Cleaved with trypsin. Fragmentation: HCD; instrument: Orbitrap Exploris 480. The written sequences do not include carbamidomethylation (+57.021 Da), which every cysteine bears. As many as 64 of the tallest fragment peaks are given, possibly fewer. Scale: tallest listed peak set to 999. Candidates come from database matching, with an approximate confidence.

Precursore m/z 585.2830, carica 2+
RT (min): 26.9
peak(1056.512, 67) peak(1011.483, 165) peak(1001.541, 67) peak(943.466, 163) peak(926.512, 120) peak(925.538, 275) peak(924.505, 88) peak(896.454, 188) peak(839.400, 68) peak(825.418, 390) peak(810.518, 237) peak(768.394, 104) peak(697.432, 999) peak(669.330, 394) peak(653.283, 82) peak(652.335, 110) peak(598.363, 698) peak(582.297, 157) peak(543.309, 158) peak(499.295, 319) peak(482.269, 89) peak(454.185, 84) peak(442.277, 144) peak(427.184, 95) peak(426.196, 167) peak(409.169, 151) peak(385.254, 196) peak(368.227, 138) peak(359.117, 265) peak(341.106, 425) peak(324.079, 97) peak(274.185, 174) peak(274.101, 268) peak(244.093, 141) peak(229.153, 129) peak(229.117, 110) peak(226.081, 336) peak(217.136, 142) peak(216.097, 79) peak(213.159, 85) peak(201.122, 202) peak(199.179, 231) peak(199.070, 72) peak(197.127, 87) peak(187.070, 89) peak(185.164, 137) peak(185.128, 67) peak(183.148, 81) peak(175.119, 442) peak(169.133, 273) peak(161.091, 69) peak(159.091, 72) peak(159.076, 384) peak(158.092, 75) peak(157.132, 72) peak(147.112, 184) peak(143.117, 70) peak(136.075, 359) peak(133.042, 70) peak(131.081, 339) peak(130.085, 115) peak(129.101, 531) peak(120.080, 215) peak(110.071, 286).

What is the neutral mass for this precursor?
Evaluating 2 × (m/z − 1.00728) gives 1168.551 Da.

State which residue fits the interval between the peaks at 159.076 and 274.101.
A gap of 115.025 fits aspartate (D), residue mass 115.027.

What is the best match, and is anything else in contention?
SADAGVSPYFR
ID confidence: high

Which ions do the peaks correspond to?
{"175.119": "y1", "582.297": "y4", "669.330": "y5", "768.394": "y6", "825.418": "y7", "896.454": "y8", "1011.483": "y9", "159.076": "b2", "274.101": "b3", "158.092": "y1-NH3", "131.081": "a2", "120.080": "F immonium", "136.075": "Y immonium"}

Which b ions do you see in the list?
b2 and b3.